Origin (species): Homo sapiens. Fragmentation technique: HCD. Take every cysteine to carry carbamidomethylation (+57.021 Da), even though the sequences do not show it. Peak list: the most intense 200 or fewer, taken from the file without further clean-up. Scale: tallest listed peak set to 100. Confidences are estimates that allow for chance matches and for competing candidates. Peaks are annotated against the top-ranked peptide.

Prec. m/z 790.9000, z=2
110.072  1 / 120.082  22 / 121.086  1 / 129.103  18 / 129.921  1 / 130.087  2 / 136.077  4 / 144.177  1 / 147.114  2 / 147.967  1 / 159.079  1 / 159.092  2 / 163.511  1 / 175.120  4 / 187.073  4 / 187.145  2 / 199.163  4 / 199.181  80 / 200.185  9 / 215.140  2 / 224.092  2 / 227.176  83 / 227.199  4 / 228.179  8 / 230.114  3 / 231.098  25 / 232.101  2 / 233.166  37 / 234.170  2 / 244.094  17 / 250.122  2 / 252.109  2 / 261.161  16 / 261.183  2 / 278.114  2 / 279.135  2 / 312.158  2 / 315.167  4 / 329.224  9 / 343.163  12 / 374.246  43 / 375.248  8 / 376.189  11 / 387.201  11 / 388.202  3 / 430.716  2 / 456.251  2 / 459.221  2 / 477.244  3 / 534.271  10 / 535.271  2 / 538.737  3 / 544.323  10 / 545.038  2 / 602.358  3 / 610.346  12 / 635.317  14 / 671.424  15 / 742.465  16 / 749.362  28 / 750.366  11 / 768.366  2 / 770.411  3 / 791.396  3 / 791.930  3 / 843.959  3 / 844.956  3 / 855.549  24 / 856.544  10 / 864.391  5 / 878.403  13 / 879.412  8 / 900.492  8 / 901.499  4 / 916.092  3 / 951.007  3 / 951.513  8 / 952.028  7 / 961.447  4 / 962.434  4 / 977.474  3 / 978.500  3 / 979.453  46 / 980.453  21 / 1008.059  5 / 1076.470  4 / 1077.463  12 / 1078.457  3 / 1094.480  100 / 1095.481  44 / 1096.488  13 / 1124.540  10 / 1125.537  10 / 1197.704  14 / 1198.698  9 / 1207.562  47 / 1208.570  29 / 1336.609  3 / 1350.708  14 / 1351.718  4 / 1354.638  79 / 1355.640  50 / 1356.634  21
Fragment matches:
120.082,immonium F
121.086,immonium F isotope
199.181,a2
200.185,a2 isotope
227.176,b2
228.179,b2 isotope
231.098,y2
232.101,y2 isotope
233.166,internal IF-CO
234.170,internal IF-CO isotope
244.094,internal EN
261.161,internal IF
374.246,b3
375.248,b3 isotope
376.189,internal FID
387.201,y3
388.202,y3 isotope
534.271,y4
535.271,y4 isotope
538.737,y9-H2O 2+
602.358,b5
635.317,y5
749.362,y6
750.366,y6 isotope
878.403,y7
879.412,y7 isotope
961.447,y8-H2O
962.434,y8-NH3
979.453,y8
980.453,y8 isotope
1076.470,y9-H2O
1077.463,y9-NH3
1078.457,y9-NH3 isotope
1094.480,y9
1095.481,y9 isotope
1096.488,y9 2nd isotope
1207.562,y10
1208.570,y10 isotope
1350.708,b11
1351.718,b11 isotope
1354.638,y11
1355.640,y11 isotope
1356.634,y11 2nd isotope
Match: IIFIDTENTFRPD [99%]
Monoisotopic mass: 1579.7882 Da
Bond coverage: 10 of 12
Source protein: Meiotic recombination protein DMC1/LIM15 homolog (DMC1, Q14565)
Position in protein: 156-168
Protein's organism: Homo sapiens
Neutral mass: 1579.785 Da
Order not shown by the fragments: P12-D13